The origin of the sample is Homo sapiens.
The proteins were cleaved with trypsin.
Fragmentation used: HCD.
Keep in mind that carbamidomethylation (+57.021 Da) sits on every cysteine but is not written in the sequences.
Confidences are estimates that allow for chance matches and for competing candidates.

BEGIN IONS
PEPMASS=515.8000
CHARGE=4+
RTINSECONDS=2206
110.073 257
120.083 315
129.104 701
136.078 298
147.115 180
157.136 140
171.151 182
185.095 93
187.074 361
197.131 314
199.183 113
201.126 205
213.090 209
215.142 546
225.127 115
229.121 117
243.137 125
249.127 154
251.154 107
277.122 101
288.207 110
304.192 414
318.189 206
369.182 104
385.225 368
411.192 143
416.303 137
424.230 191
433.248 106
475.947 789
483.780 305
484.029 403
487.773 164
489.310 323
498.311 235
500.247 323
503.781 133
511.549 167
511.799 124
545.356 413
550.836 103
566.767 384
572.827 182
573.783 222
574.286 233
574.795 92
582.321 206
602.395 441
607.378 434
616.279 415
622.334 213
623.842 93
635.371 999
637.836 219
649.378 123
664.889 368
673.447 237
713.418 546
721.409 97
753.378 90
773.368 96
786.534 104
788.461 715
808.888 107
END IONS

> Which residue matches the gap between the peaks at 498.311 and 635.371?
The gap equals 137.060 and corresponds to histidine (H), which has a residue mass of 137.059.

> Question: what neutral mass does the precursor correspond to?
Using (m/z − 1.00728) × 4, the mass is 2059.171 Da.

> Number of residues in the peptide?
It has 17 residues.

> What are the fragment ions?
147.115 [y1 +K]; 416.303 [y3 +LR]; 673.447 [y5 +KE]; 786.534 [y6 +L]; 550.836 [y9^2 +EGQ]; 607.378 [y10^2 +L]; 664.889 [y11^2 +D]; 713.418 [y12^2 +P]; 475.947 [y12^3]; 385.225 [b3 +LRD]; 498.311 [b4 +L]; 635.371 [b5 +H]; 318.189 [b5^2]; 424.230 [b7^2 +PD]; 637.836 [b11^2]; 129.104 [y1-H2O]; 511.549 [precursor-NH3^4]; 110.073 [H immonium]; 511.799 [precursor-NH3^4+i]

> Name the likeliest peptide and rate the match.
1. LRDLHPDLEGQLKELRK (0.99)

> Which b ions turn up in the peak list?
b3, b4, b5, b7 and b11.

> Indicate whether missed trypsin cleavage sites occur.
3 left uncut: after R2, K13 and R16.

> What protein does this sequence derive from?
UDP-glucose:glycoprotein glucosyltransferase 1 (UGGT1, Q9NYU2), residues 290 to 306.

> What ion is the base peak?
At m/z 635.371: b5, corresponding to the first 5 residues (LRDLH), charge 1+.